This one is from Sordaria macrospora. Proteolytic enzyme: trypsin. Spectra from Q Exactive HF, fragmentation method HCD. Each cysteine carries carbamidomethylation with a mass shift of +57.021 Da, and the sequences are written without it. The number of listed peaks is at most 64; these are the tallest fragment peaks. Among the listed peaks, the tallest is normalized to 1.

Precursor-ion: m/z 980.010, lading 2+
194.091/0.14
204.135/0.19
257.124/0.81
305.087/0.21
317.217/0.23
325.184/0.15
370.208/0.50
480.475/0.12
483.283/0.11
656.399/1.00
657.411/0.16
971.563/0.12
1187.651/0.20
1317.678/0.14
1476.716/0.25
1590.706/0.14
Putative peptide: AGQLLCESETLTPEILGK
Estimated confidence: highly likely
Modified residues: only the fixed ones
Calculated monoisotopic mass: 1958.0030 Da
Cleavages seen: 8 of 17
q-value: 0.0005
Protein's organism: Sordaria macrospora
Measured neutral mass: 1958.005 Da
Stretches of unproven order: A1-Q3, C6-E7, S8-E9, T10-T12, P13-I15, G17-K18
Marked peaks:
656.399,y6+
257.124,b3+
370.208,b4+
1476.716,y13+
317.217,y3+
1187.651,y11+
204.135,y2+
971.563,y9+